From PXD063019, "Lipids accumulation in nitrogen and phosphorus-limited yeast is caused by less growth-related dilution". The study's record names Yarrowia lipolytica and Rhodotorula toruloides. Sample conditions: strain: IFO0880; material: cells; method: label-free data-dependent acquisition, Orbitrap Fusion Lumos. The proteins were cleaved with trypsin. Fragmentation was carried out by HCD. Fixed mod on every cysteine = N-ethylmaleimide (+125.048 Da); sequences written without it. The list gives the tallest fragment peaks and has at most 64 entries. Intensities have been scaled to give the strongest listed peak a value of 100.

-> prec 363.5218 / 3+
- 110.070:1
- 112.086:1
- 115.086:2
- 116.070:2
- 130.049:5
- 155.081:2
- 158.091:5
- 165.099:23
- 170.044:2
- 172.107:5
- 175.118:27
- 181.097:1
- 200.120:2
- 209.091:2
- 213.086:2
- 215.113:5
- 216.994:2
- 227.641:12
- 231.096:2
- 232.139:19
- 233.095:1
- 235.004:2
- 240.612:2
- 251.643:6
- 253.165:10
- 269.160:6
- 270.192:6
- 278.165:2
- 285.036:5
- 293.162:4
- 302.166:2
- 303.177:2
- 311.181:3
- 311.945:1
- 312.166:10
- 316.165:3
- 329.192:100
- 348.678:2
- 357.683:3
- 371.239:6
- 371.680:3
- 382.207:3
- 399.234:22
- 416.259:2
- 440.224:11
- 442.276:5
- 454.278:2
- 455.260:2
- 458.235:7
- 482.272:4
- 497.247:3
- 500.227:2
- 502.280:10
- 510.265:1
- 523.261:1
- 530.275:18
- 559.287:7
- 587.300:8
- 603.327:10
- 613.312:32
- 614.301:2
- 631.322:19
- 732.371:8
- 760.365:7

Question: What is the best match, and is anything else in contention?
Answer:
* LREMTEPGR (0.99)

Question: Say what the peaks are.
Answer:
ion	m/z
y1+	175.12
y2+	232.14
y3+	329.19
y3++	165.10
y4+	458.24
y5+	559.29
b2+	270.19
b3+	399.23
b3++	200.12
b4+	530.28
b5+	631.32
b5++	316.17
b6+	760.37
y1-NH3+	158.09
y2-NH3+	215.11
y3-H2O+	311.18
y3-NH3+	312.17
y4-H2O+	440.22
b2-NH3+	253.17
b3-NH3+	382.21
b5-H2O+	613.31
b5-NH3+	614.30
b6-H2O++	371.68
a3+	371.24
a4+	502.28
a5+	603.33
a6+	732.37
internal-PG	155.08
internal-TE-H2O	213.09
internal-TE	231.10
internal-MT	233.10
R-NH3 immonium	112.09

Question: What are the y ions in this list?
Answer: y1, y2, y3, y4 and y5.

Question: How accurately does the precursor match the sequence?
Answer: Theoretical m/z 363.5221; mass error -0.8 ppm.

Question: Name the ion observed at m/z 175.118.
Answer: m/z 175.118 is y1+: the last residue (R), charge 1+.

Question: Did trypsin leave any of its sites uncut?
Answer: n = 1; after R2.